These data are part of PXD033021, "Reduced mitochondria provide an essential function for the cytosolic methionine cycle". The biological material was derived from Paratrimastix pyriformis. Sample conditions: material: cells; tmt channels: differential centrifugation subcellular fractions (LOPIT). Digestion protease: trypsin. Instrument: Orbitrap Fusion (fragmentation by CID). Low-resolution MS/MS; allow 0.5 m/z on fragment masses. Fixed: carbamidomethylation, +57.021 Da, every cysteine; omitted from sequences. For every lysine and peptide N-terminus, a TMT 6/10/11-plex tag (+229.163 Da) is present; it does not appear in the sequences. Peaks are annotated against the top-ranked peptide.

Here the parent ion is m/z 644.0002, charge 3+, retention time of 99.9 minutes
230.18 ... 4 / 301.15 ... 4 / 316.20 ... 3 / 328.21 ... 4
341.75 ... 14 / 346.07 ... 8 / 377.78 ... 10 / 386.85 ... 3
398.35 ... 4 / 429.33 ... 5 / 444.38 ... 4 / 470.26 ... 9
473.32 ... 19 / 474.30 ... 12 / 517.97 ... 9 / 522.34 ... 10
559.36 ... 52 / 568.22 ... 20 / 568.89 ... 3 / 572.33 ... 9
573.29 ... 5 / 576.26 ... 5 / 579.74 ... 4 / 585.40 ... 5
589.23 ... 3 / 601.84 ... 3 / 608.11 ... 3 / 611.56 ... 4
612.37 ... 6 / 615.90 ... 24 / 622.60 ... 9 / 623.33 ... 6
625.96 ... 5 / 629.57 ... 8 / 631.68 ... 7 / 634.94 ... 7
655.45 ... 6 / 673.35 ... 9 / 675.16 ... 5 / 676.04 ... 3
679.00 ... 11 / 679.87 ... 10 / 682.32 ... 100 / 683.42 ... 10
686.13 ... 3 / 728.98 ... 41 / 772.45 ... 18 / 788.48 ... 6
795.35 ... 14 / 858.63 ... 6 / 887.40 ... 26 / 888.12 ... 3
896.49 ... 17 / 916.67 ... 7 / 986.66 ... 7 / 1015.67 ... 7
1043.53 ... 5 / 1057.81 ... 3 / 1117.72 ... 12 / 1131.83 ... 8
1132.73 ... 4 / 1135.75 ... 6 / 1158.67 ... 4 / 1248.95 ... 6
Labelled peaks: [(470.26, "y4"), (585.40, "y5 +D"), (682.32, "y6 +P"), (341.75, "y6^2"), (795.35, "y7 +L"), (398.35, "y7^2"), (896.49, "y8 +T"), (1043.53, "y9 +F"), (522.34, "y9^2"), (1158.67, "y10 +D"), (579.74, "y10^2"), (728.98, "y13^2 +VTV"), (473.32, "b3 +GAD"), (572.33, "b4 +V"), (673.35, "b5 +T"), (772.45, "b6 +V"), (887.40, "b7 +D"), (517.97, "b8^2 +F"), (655.45, "b5-H2O"), (559.36, "b9-H2O^2"), (615.90, "b10-H2O^2"), (568.22, "y5-NH3 or b9^2"), (683.42, "y6 M+1")]
Rank 1: GADVTVDFTLPDGTHR, near certain, 99%
Formula: C81[13C]4H133N22[15N]O28
Protein match: Ubiquitin-like domain-containing protein (PAPYR_2229, A0ABQ8US81)
Organism: Paratrimastix pyriformis
Measured neutral mass: 1928.979 Da
Residues the ladder does not order: G1-D3, G13-R16